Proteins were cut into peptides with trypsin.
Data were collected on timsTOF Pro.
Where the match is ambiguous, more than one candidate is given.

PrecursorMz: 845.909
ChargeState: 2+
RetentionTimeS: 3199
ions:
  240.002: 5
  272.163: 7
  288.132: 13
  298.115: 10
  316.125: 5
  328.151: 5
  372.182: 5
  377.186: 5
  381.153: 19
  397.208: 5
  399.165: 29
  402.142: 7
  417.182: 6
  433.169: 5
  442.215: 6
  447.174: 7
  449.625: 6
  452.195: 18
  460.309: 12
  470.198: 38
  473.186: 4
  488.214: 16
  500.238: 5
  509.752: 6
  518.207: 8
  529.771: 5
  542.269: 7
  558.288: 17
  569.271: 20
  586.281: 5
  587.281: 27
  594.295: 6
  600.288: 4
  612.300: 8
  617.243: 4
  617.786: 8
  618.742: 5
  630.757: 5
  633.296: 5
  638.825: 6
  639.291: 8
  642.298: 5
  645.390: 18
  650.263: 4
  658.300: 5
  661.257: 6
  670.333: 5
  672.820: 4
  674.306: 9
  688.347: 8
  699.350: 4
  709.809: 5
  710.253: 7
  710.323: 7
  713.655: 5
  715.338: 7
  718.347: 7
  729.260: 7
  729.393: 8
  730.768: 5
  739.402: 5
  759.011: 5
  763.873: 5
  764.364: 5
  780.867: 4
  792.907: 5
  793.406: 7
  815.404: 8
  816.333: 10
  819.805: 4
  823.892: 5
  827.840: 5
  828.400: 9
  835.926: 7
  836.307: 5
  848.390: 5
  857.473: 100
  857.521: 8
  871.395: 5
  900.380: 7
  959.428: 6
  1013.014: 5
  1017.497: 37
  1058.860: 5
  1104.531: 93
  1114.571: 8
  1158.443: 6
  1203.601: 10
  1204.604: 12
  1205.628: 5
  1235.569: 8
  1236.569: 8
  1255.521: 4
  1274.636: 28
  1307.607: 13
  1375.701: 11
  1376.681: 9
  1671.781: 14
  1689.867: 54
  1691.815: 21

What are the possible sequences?
EWTAVSC[Carbamidomethyl]PDGQTLVK
ID confidence: 99%

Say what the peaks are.
288.13,a2
298.12,b2-18
316.13,b2
399.17,b3-18
417.18,b3
460.31,y4
470.20,b4-18
488.21,b4
569.27,b5-18
587.28,b5
612.30,int PDGQTL
645.39,y6
674.31,b6
688.35,y13^2
816.33,b7-18
857.47,y8
1017.50,y9
1104.53,y10
1203.60,y11
1204.60,y11 isotope
1274.64,y12
1375.70,y13

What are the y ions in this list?
y4, y6, y8, y9, y10, y11, y12 and y13.

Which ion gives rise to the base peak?
m/z 857.473, ion y8, the last 8 residues (PDGQTLVK), charge 1+.

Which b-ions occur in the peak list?
b2, b3, b4, b5 and b6.

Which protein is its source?
Tumor necrosis factor receptor superfamily member 9-like (LOC113041460, A0A6P6JDI9, Carassius auratus), residues 153 to 167.